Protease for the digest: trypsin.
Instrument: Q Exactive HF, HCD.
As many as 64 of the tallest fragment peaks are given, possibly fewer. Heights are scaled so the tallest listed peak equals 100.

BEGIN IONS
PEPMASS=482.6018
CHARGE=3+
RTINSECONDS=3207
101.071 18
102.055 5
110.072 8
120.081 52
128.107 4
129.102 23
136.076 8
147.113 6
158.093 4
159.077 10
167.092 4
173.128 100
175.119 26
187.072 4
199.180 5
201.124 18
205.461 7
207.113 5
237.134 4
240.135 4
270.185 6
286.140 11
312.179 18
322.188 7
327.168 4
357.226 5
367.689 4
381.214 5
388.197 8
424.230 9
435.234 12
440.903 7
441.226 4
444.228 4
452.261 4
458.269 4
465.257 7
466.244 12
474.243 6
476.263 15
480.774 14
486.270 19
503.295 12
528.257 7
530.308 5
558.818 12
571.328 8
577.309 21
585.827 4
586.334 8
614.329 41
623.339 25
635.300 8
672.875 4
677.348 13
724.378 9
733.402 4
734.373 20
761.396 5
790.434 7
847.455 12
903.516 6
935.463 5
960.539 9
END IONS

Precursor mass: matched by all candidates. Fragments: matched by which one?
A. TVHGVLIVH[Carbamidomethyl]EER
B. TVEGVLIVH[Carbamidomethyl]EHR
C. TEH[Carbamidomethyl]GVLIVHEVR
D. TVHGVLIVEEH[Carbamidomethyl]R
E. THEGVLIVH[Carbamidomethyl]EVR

Answer: B

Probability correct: 85%
Identified fragments: 175.119 y1 +R, 312.179 y2 +H, 441.226 y3 +E, 635.300 y4 +H[Carbamidomethyl], 734.373 y5 +V, 367.689 y5 2+, 847.455 y6 +I, 424.230 y6 2+, 960.539 y7 +L, 480.774 y7 2+, 530.308 y8 2+ +V, 558.818 y9 2+ +G, 623.339 y10 2+ +E, 672.875 y11 2+ +V, 201.124 b2 +TV, 503.295 b9 2+, 158.093 y1-NH3, 614.329 y10-H2O 2+, 173.128 a2, 159.077 internal EG-CO, 187.072 internal EG, 286.140 internal VEG, 102.055 imm E, 110.072 imm H